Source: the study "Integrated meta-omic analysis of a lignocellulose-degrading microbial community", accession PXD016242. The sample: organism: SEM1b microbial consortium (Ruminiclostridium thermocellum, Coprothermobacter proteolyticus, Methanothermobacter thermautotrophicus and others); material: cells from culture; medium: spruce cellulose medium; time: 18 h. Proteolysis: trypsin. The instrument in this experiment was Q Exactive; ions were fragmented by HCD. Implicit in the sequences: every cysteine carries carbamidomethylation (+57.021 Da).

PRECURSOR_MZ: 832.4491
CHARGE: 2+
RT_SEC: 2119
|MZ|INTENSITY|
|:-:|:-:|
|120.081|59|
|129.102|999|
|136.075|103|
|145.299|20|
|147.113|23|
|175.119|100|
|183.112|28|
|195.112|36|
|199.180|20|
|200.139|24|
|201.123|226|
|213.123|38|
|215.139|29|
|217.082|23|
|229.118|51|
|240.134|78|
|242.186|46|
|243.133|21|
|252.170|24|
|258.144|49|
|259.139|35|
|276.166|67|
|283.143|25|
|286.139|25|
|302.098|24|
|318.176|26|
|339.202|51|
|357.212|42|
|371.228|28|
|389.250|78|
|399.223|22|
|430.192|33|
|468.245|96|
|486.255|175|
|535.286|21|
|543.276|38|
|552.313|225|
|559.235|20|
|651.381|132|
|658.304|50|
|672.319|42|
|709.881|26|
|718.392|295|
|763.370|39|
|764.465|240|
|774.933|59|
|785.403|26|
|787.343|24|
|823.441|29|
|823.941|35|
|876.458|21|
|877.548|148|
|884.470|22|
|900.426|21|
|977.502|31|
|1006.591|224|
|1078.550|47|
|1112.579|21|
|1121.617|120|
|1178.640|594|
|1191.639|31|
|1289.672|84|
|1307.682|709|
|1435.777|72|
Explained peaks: 136.08 (Imm-Y); 175.12 (y1); 201.12 (a2); 215.14 (IT internal); 229.12 (b2); 240.13 (KE-H2O internal); 242.19 (LK internal); 243.13 (EI internal); 258.14 (KE internal); 259.14 (y2-NH3); 276.17 (y2); 302.10 (EGD internal); 339.20 (b3-H2O); 357.21 (b3); 371.23 (LKE internal); 389.25 (y3); 430.19 (KEGD internal); 468.25 (b4-H2O); 486.26 (b4); 535.29 (y4-NH3); 543.28 (b5); 552.31 (y4); 651.38 (y5); 658.30 (b6); 709.88 (y12-NH3++); 718.39 (y12++); 764.47 (y6); 774.93 (y13++); 787.34 (b7); 823.44 (parent-H2O++); 823.94 (parent-NH3++); 877.55 (y7); 900.43 (b8); 1006.59 (y8); 1112.58 (b10); 1121.62 (y9); 1178.64 (y10); 1289.67 (y11-H2O); 1307.68 (y11); 1435.78 (y12)
Best match: DLKEGDEILVYITR - 99%
Modifications: none
Formula: C74H122N18O25
Error: +0.5 ppm
Matched intensity: 73%
Bond coverage: 13 of 13
Observed mass: 1662.884 Da
Residues whose order the peaks leave open: none